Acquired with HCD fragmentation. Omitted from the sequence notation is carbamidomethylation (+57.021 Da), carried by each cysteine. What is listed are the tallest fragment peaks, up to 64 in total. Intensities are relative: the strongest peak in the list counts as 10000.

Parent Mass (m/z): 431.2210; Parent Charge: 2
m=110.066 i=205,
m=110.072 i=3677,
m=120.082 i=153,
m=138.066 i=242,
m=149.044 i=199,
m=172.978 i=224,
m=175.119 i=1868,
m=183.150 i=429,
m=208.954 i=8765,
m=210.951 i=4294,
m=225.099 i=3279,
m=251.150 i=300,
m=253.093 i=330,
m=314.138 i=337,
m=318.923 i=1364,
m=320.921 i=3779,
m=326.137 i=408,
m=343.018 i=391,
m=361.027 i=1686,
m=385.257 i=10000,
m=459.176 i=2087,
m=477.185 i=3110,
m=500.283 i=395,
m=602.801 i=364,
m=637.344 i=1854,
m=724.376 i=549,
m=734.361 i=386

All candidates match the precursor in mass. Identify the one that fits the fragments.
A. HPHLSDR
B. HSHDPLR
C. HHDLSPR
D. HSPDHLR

Candidate B.

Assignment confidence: very high
Assigned peaks: 175.119 = y1+; 385.257 = y3+; 500.283 = y4+; 637.344 = y5+; 724.376 = y6+; 225.099 = b2+; 477.185 = b4+; 459.176 = b4-H2O+; 253.093 = int HD; 110.072 = immonium H